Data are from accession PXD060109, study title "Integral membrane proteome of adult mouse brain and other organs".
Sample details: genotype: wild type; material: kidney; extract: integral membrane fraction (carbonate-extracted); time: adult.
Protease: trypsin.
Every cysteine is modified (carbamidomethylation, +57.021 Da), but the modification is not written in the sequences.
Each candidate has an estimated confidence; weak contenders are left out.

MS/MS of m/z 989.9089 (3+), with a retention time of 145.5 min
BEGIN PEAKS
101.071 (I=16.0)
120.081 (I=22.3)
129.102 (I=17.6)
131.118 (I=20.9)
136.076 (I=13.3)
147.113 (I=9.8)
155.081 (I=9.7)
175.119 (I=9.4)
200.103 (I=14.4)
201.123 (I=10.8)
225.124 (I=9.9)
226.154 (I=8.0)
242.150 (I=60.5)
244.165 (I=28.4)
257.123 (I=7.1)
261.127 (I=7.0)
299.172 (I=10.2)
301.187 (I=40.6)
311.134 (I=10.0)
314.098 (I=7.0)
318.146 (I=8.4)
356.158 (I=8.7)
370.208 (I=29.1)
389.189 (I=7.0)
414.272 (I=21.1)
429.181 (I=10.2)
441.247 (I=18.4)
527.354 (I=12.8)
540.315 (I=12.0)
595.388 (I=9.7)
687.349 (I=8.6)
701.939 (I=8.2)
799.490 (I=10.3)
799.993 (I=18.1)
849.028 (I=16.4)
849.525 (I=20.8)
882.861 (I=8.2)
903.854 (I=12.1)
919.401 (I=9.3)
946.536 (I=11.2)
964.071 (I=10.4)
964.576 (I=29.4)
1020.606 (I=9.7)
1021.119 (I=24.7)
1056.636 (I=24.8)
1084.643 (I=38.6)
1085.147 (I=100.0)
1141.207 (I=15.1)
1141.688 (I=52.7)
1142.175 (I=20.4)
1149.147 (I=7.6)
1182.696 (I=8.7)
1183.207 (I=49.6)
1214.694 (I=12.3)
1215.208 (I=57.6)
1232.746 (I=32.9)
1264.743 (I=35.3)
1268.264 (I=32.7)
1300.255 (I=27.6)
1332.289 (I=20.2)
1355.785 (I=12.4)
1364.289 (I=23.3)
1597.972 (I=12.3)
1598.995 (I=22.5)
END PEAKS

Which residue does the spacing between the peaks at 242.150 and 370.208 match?
Gap of 128.058 observed, consistent with residue mass 128.059 for glutamine (Q).

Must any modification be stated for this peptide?
Yep: oxidation on M6.

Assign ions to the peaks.
147.113	y1 +K
244.165	y2 +P
301.187	y3 +G
414.272	y4 +L
527.354	y5 +L
1597.972	y14
799.490	y14++
849.028	y15++ +V
964.071	y17++ +TE
1020.606	y18++ +L
1084.643	y20++ +GA
1214.694	y22++ +M[Oxidation]L
242.150	b2 +LQ
370.208	b3 +Q
441.247	b4 +A
540.315	b5 +V
687.349	b6 +M[Oxidation]
129.102	y1-H2O
226.154	y2-H2O
225.124	b2-NH3
299.172	internal QAV
318.146	internal AVM[Oxidation]
101.071	Imm-Q
120.081	Imm-F
799.993	y14++ M+1
849.525	y15++ M+1

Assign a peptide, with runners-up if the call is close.
LQQAVM[Oxidation]LGALTEVPVPTRFLFILLGPK (very strong)

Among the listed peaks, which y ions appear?
y1, y2, y3, y4, y5, y14, y15, y17, y18, y20 and y22.

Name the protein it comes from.
Electrogenic sodium bicarbonate cotransporter 1 (Slc4a4, O88343), residues 305 to 331.

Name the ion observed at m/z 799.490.
The peak at m/z 799.490 is y14++: the last 14 residues (PVPTRFLFILLGPK), charge 2+.

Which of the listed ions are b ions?
b2, b3, b4, b5 and b6.